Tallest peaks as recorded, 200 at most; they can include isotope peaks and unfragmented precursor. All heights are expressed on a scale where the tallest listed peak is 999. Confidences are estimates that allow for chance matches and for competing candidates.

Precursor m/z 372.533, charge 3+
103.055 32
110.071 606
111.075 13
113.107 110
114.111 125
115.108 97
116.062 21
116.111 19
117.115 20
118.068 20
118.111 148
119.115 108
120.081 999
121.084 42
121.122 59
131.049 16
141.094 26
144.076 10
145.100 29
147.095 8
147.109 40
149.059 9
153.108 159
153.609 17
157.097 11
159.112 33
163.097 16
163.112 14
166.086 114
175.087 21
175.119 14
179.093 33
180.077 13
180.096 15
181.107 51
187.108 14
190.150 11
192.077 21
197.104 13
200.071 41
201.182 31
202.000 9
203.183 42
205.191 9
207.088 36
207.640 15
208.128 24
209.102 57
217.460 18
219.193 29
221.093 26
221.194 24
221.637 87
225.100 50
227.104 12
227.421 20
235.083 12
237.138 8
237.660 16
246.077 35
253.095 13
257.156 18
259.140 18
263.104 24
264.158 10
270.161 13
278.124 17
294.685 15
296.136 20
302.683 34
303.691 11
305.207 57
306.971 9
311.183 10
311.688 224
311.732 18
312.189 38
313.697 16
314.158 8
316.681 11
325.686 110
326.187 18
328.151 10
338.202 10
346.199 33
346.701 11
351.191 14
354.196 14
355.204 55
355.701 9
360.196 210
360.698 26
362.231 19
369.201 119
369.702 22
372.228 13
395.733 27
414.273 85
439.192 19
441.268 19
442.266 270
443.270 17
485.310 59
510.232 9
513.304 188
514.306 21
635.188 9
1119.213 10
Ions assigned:
166.086	y1
442.266	b1
221.637	b1++
513.304	b2
257.156	b2++
325.686	b3++
369.201	b4++
263.104	y2-NH3
316.681	b3-H2O++
360.196	b4-H2O++
414.273	a1
485.310	a2
159.112	int SV-CO
181.107	int AH-CO
187.108	int SV
209.102	int AH
110.071	imm H
113.107	reporter
114.111	reporter
115.108	reporter
116.111	reporter
117.115	reporter
118.111	reporter
119.115	reporter
121.122	reporter
111.075	imm H M+1
326.187	b3++ M+1
360.698	b4-H2O++ M+1
369.702	b4++ M+1
443.270	b1 M+1
514.306	b2 M+1
Candidates: {"[+304.2054]-HAHSVNF": "likely"}

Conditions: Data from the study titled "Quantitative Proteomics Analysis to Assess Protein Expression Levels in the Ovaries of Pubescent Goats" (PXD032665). The sample was prepared from Capra hircus. The sample: strain: Anhui white goat; material: ovary; itraq mix: prepubertal and pubertal ovaries. The peptides result from digestion with trypsin. The instrument was Q Exactive HF.